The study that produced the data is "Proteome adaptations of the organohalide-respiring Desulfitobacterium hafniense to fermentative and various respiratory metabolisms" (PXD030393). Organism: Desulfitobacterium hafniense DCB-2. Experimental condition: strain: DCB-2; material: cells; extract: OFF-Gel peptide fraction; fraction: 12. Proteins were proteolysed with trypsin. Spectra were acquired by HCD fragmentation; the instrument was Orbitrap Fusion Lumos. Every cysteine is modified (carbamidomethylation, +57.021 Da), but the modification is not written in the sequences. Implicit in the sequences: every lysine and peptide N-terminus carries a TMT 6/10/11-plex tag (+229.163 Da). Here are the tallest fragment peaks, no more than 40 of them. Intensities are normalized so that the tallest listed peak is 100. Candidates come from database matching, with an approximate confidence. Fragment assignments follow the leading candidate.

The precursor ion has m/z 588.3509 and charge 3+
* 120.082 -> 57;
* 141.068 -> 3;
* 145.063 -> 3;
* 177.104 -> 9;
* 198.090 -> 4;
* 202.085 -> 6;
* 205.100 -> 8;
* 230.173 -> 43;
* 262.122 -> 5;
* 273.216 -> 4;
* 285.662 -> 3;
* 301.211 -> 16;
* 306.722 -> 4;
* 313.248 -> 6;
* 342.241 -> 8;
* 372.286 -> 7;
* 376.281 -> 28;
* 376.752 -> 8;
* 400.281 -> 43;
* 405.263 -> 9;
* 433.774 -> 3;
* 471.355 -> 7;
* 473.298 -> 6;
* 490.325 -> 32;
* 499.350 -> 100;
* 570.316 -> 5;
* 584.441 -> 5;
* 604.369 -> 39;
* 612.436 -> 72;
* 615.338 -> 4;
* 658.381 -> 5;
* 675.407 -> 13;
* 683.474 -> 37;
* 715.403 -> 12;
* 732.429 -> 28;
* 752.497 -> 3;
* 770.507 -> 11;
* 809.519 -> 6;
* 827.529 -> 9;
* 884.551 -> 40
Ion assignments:
ion	m/z
y1	376.281
y2	490.325
y3	604.369
y4	675.407
y5	732.429
b1	301.211
b2	400.281
b3	499.350
b4	612.436
b5	683.474
b6	770.507
b7	827.529
b8	884.551
y2-NH3	473.298
y4-NH3	658.381
y5-NH3	715.403
b6-H2O	752.497
b7-H2O	809.519
a1	273.216
a2	372.286
a3	471.355
a4	584.441
int(SG)	145.063
int(GF-CO)	177.104
int(SGG)	202.085
int(GF)	205.100
int(GGF)	262.122
imm. F	120.082
cleaved tag	230.173
Candidate: AVVIASGGFGANNK [firm, 99%]
Bond coverage: 13 of 13
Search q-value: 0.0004
Order taken from the database: none